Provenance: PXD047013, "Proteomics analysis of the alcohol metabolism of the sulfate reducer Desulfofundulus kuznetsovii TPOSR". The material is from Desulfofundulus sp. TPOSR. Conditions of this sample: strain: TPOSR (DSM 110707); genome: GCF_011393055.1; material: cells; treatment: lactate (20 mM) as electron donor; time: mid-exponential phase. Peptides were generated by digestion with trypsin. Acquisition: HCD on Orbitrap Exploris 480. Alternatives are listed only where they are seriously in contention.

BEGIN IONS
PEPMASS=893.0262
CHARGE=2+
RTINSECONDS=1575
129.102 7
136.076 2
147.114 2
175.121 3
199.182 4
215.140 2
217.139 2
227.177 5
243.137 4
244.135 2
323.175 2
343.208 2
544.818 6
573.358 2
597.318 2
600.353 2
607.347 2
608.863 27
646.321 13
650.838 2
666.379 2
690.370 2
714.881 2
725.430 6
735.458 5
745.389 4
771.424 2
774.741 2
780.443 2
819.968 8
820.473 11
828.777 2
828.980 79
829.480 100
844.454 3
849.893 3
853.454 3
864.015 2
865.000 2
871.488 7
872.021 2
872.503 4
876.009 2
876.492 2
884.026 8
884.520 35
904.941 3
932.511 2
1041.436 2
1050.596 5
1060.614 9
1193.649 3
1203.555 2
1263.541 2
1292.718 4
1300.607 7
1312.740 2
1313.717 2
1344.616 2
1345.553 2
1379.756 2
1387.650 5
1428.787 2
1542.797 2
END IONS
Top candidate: IIINDRPVEVYLGRK (confidence 99%)
Mods: none | Molecular formula: C81H137N23O22 | Precursor mass error: +3.9 ppm | Intensity explained: 33% | Bonds covered: 7 of 14 | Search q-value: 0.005 | Protein match: Small ribosomal subunit protein uS9 (rpsI, A0A1M6GB14) | Location: 28-42 | Residues whose order the peaks leave open: I3-N4, P7-E9, V10-Y11, L12-R14
Identified fragments:
* 147.114 = y1 +K
* 735.458 = y6
* 1060.614 = y9 +PVE
* 608.863 = y10++ +R
* 666.379 = y11++ +D
* 227.177 = b2 +II
* 725.430 = b6
* 1050.596 = b9 +PVE
* 1312.740 = b11 +VY
* 819.968 = b14++ +LGR
* 129.102 = y1-H2O
* 343.208 = y3-NH3
* 600.353 = y10-NH3++
* 1313.717 = y11-H2O
* 1428.787 = y12-NH3
* 714.881 = y12-NH3++
* 771.424 = y13-NH3++
* 199.182 = a2
* 884.026 = parent-H2O++
* 884.520 = parent-NH3++
* 136.076 = imm(Y)
* 820.473 = b14++ M+1